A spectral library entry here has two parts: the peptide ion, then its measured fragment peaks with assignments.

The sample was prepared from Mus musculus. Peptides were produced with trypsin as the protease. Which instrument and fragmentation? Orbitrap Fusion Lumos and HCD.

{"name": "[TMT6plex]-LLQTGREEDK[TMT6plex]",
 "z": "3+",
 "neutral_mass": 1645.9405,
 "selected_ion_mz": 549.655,
 "ions": [
  {"mz": 138.055, "intensity": 0.12},
  {"mz": 159.092, "intensity": 0.12},
  {"mz": 175.119, "intensity": 0.07},
  {"mz": 178.197, "intensity": 0.06},
  {"mz": 178.204, "intensity": 0.34},
  {"mz": 197.103, "intensity": 0.06},
  {"mz": 202.053, "intensity": 0.05},
  {"mz": 219.080, "intensity": 0.13},
  {"mz": 230.170, "intensity": 0.70, "assignment": "whole tag"},
  {"mz": 315.259, "intensity": 0.12, "assignment": "a1+"},
  {"mz": 343.254, "intensity": 0.30, "assignment": "b1+"},
  {"mz": 376.276, "intensity": 0.50, "assignment": "y1+"},
  {"mz": 450.289, "intensity": 0.10},
  {"mz": 456.338, "intensity": 0.25, "assignment": "b2+"},
  {"mz": 473.365, "intensity": 0.07},
  {"mz": 476.246, "intensity": 0.07},
  {"mz": 491.302, "intensity": 0.24, "assignment": "y2+"},
  {"mz": 500.812, "intensity": 0.05},
  {"mz": 518.334, "intensity": 0.16},
  {"mz": 535.314, "intensity": 0.10},
  {"mz": 543.985, "intensity": 0.06},
  {"mz": 578.832, "intensity": 0.06, "assignment": "b8++"},
  {"mz": 579.331, "intensity": 0.11},
  {"mz": 580.366, "intensity": 0.08},
  {"mz": 584.397, "intensity": 0.16, "assignment": "b3+"},
  {"mz": 588.336, "intensity": 0.06},
  {"mz": 596.814, "intensity": 0.07},
  {"mz": 620.345, "intensity": 0.19, "assignment": "y3+"},
  {"mz": 636.343, "intensity": 0.14, "assignment": "b9++"},
  {"mz": 636.845, "intensity": 0.40},
  {"mz": 645.349, "intensity": 0.10},
  {"mz": 645.850, "intensity": 0.38},
  {"mz": 652.854, "intensity": 0.07, "assignment": "y9++"},
  {"mz": 653.355, "intensity": 0.27},
  {"mz": 681.412, "intensity": 0.09},
  {"mz": 685.444, "intensity": 0.06, "assignment": "b4+"},
  {"mz": 709.897, "intensity": 0.19},
  {"mz": 731.378, "intensity": 0.05, "assignment": "y4-H2O+"},
  {"mz": 736.904, "intensity": 0.14},
  {"mz": 742.466, "intensity": 0.05, "assignment": "b5+"},
  {"mz": 744.915, "intensity": 0.08},
  {"mz": 745.416, "intensity": 0.83},
  {"mz": 745.915, "intensity": 1.00},
  {"mz": 747.419, "intensity": 0.82},
  {"mz": 749.387, "intensity": 0.17, "assignment": "y4+"},
  {"mz": 759.492, "intensity": 0.07},
  {"mz": 768.445, "intensity": 0.12},
  {"mz": 772.382, "intensity": 0.07},
  {"mz": 869.434, "intensity": 0.06},
  {"mz": 881.533, "intensity": 0.15, "assignment": "b6-NH3+"},
  {"mz": 946.485, "intensity": 0.06},
  {"mz": 1114.551, "intensity": 0.09},
  {"mz": 1115.551, "intensity": 0.11},
  {"mz": 1117.558, "intensity": 0.08},
  {"mz": 1118.561, "intensity": 0.10},
  {"mz": 1147.573, "intensity": 0.05},
  {"mz": 1148.574, "intensity": 0.06},
  {"mz": 1314.668, "intensity": 0.06},
  {"mz": 1315.669, "intensity": 0.08},
  {"mz": 1331.697, "intensity": 0.17},
  {"mz": 1333.691, "intensity": 0.24},
  {"mz": 1335.697, "intensity": 0.12},
  {"mz": 1337.715, "intensity": 0.10},
  {"mz": 1339.711, "intensity": 0.21}
]}
Reliability: confident, 99%

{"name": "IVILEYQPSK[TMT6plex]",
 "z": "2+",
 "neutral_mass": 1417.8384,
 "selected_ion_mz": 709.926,
 "ions": [
  {"mz": 120.081, "intensity": 0.03},
  {"mz": 136.076, "intensity": 0.10, "assignment": "Imm-Y"},
  {"mz": 173.150, "intensity": 0.02},
  {"mz": 175.119, "intensity": 0.03},
  {"mz": 178.203, "intensity": 0.16},
  {"mz": 181.097, "intensity": 0.03},
  {"mz": 185.165, "intensity": 0.26, "assignment": "a2+"},
  {"mz": 199.181, "intensity": 0.11, "assignment": "internal IL-CO"},
  {"mz": 213.160, "intensity": 0.50, "assignment": "b2+"},
  {"mz": 215.139, "intensity": 0.04, "assignment": "internal LE-CO"},
  {"mz": 227.176, "intensity": 0.11, "assignment": "internal IL"},
  {"mz": 230.170, "intensity": 0.27, "assignment": "whole tag"},
  {"mz": 243.134, "intensity": 0.14, "assignment": "internal LE"},
  {"mz": 247.108, "intensity": 0.03},
  {"mz": 248.181, "intensity": 0.02},
  {"mz": 265.119, "intensity": 0.02, "assignment": "internal EY-CO"},
  {"mz": 275.103, "intensity": 0.04, "assignment": "internal EY-H2O"},
  {"mz": 277.155, "intensity": 0.02},
  {"mz": 281.223, "intensity": 0.04},
  {"mz": 292.130, "intensity": 0.06, "assignment": "internal YQ"},
  {"mz": 293.114, "intensity": 0.02, "assignment": "internal EY"},
  {"mz": 326.244, "intensity": 0.18, "assignment": "b3+"},
  {"mz": 342.203, "intensity": 0.02},
  {"mz": 356.218, "intensity": 0.10, "assignment": "internal ILE"},
  {"mz": 376.276, "intensity": 0.33, "assignment": "y1+"},
  {"mz": 403.161, "intensity": 0.02, "assignment": "internal EYQ-H2O"},
  {"mz": 406.197, "intensity": 0.03, "assignment": "internal LEY"},
  {"mz": 406.264, "intensity": 0.02},
  {"mz": 410.265, "intensity": 0.02},
  {"mz": 421.172, "intensity": 0.03, "assignment": "internal EYQ"},
  {"mz": 433.298, "intensity": 0.02},
  {"mz": 434.261, "intensity": 0.06},
  {"mz": 439.328, "intensity": 0.02, "assignment": "b4+"},
  {"mz": 455.287, "intensity": 0.04, "assignment": "internal VILE"},
  {"mz": 463.308, "intensity": 0.12, "assignment": "y2+"},
  {"mz": 473.292, "intensity": 0.02},
  {"mz": 473.329, "intensity": 0.03},
  {"mz": 489.361, "intensity": 0.02},
  {"mz": 497.784, "intensity": 0.04},
  {"mz": 505.318, "intensity": 0.02},
  {"mz": 519.350, "intensity": 0.02},
  {"mz": 520.284, "intensity": 0.02},
  {"mz": 534.257, "intensity": 0.02, "assignment": "internal LEYQ"},
  {"mz": 542.350, "intensity": 0.03, "assignment": "y3-H2O+"},
  {"mz": 546.382, "intensity": 0.03},
  {"mz": 547.345, "intensity": 0.06},
  {"mz": 560.361, "intensity": 1.00, "assignment": "y3+"},
  {"mz": 583.303, "intensity": 0.02},
  {"mz": 670.408, "intensity": 0.05, "assignment": "y4-H2O+"},
  {"mz": 671.394, "intensity": 0.14, "assignment": "y4-NH3+"},
  {"mz": 688.419, "intensity": 0.08, "assignment": "y4+"},
  {"mz": 700.456, "intensity": 0.03},
  {"mz": 733.481, "intensity": 0.02},
  {"mz": 817.448, "intensity": 0.02},
  {"mz": 851.481, "intensity": 0.10, "assignment": "y5+"},
  {"mz": 852.484, "intensity": 0.15},
  {"mz": 962.508, "intensity": 0.02, "assignment": "y6-H2O+"},
  {"mz": 963.512, "intensity": 0.04},
  {"mz": 964.501, "intensity": 0.02},
  {"mz": 980.524, "intensity": 0.07, "assignment": "y6+"},
  {"mz": 981.526, "intensity": 0.10},
  {"mz": 1093.607, "intensity": 0.02, "assignment": "y7+"},
  {"mz": 1094.609, "intensity": 0.08},
  {"mz": 1207.694, "intensity": 0.03}
]}
Reliability: confident, 99%